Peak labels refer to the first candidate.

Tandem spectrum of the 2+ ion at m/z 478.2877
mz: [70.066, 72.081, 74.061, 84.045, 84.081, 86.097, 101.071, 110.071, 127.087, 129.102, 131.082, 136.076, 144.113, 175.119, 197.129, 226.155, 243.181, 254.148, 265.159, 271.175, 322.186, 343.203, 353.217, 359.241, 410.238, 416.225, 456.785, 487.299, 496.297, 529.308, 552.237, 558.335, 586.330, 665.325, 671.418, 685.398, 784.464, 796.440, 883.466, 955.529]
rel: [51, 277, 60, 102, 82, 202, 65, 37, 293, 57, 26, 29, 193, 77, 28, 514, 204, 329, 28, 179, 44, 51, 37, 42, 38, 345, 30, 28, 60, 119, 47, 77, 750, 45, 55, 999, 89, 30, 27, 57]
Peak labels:
70.07: P immonium
72.08: V immonium
86.10: L/I immonium
144.11: a1
175.12: y1
243.18: a2
254.15: b2-NH3
265.16: y5^2+
271.18: b2
343.20: y7^2+
353.22: b3-NH3
410.24: b4-NH3
416.23: y4
529.31: y5
586.33: y6
685.40: y7
784.46: y8
Matches:
- K(+43.01)VVGIGSPR	very likely
Modified residues: carbamylation on K1 | Monoisotopic mass: 954.5611 Da | Intensity explained: 68% | Source protein: NADH-quinone oxidoreductase subunit G (nuoG, Q9I0J6) | Taxon: Pseudomonas aeruginosa | Order not fixed by the main ion series: G6-P8

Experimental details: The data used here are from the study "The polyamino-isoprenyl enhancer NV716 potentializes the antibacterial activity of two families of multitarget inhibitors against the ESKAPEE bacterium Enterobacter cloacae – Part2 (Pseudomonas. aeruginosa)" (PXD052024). The sample was sourced from Pseudomonas aeruginosa BWHPSA046. Conditions of this sample: strain: PAO1; material: total cell lysate; extract: streptavidin enrichment of desthiobiotin-clicked proteins. Proteins were digested with trypsin. These spectra were measured on Q Exactive Plus. Fragment peaks have been charge-reduced to 1+ wherever their charge could be determined.